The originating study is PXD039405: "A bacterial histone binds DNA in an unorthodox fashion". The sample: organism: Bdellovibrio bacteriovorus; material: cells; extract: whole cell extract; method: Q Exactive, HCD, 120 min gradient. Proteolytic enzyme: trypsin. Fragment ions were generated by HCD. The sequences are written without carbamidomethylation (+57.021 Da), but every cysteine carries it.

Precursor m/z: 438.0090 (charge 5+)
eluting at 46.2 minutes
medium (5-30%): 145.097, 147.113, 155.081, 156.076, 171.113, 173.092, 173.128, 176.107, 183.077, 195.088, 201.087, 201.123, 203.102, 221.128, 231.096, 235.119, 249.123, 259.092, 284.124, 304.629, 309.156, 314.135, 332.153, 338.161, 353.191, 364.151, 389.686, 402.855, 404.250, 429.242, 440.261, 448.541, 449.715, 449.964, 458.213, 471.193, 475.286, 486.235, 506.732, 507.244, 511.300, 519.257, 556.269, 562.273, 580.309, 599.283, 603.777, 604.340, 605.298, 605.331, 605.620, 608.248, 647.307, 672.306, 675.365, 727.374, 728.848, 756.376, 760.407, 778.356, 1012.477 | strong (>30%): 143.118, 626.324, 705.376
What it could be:
- EATAEEVLHGHPHGLHGNSGH - 99%
Modified residues: none | Elemental formula: C92H136N32O31 | Monoisotopic mass: 2185.0049 Da | Mass error: +1.7 ppm | Bonds covered: 11 of 20 | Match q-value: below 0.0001 | Source protein: Peptidyl-prolyl cis-trans isomerase (B9G79_16630, A0A1Z3NCB3) | Protein positions: 137-157 | Protein's organism: Bdellovibrio bacteriovorus | Measured neutral mass: 2185.009 Da
Ion assignments:
a2 173.092
y1 156.076
y13^3 448.541
y10^3 338.161
y5 471.193
y10^2 506.732
y2-18 195.088
y12^2 603.777
y14^3 486.235
b2 201.087
y16^3 562.273
y8 778.356
y9^2 458.213
y13^2 672.306
b3-18 284.124
b2-18 183.077
y6^2 304.629
y10 1012.477
y6 608.248
y12^3 402.855
y14^2 728.848
y8^2 389.686